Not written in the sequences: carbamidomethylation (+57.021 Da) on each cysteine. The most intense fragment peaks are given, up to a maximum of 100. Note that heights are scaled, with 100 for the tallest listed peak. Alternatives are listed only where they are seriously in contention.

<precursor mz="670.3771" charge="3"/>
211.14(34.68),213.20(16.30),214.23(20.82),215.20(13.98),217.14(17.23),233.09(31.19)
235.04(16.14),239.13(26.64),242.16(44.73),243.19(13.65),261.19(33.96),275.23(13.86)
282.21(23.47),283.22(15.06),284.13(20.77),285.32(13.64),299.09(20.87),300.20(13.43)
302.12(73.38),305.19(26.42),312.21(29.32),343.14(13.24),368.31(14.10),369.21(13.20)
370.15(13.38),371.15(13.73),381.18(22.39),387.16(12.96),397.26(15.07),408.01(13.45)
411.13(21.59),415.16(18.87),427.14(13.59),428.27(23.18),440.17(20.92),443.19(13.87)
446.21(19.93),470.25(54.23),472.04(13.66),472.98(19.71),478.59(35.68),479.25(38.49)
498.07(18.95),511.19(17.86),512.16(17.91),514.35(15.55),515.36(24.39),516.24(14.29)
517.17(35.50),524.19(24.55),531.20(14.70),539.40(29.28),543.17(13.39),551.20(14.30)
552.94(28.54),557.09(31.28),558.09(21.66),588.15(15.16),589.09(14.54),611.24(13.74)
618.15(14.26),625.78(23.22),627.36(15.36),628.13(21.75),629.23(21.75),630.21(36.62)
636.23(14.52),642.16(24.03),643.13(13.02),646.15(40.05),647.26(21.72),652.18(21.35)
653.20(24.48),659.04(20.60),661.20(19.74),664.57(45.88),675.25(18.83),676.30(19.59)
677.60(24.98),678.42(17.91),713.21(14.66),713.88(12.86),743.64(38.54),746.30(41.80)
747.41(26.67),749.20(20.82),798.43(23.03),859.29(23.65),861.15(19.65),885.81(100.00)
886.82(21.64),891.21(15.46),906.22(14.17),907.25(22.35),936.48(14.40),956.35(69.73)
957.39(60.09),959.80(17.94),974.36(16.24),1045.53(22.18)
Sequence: QGISFIPYFPLASGLLTGK, 0.99
Chemical formula: C97H149N21O25
Calculated monoisotopic mass: 2008.1033 Da
Mass error: +3.0 ppm
Share of listed intensity explained: 17%
Cleavages seen: 10 of 18
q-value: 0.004
From protein: Uncharacterized oxidoreductase YccK (yccK, P46905)
Stretches of unproven order: Q1-I3, S4-I6, P7-Y8, T17-K19
Assigned peaks: 305.19 = y3; 531.20 = y5; 588.15 = y6; 675.25 = y7; 746.30 = y8; 859.29 = y9; 956.35 = y10; 479.25 = y10^2; 299.09 = b3; 646.15 = b6; 906.22 = b8; 664.57 = parent-H2O^3; 647.26 = b6 iso1

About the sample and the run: The sample analysed here came from Bacillus subtilis subsp. subtilis NCIB 3610 = ATCC 6051 = DSM 10. Sample details: strain: NCIB 3610; material: pellicle biofilm cells; time: 28 h. Protease for the digest: trypsin. Fragmentation: HCD. Expect fragment mass errors of up to 0.5 m/z.